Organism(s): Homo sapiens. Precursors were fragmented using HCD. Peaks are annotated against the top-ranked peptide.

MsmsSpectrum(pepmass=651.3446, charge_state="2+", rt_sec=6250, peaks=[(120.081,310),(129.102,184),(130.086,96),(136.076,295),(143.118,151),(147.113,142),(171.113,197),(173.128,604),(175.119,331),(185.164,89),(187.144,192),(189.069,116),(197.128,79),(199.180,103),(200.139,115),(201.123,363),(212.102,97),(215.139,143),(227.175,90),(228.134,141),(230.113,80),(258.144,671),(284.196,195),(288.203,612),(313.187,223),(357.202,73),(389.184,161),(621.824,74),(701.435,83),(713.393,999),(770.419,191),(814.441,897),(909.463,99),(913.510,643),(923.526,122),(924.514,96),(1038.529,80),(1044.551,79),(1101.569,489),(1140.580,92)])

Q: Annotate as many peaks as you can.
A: y1 (175.119), y2 (288.203), y6 (713.393), y6++ (357.202), y7 (814.441), y8 (913.510), y9 (1044.551), y10 (1101.569), b2 (201.123), b3 (258.144), b4 (389.184), a2 (173.128), LG-CO internal (143.118), LG internal (171.113), GM internal (189.069), PV internal (197.128)

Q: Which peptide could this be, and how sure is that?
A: SLGMVTPVNDLR, probability 0.99

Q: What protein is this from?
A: Alpha-adducin (ADD1, P35611), residues 120 to 131.

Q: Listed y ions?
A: y1, y2, y6, y7, y8, y9 and y10.

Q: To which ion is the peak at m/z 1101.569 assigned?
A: m/z 1101.569 is assigned as y10, that is, the last 10 residues (GMVTPVNDLR), charge 1+.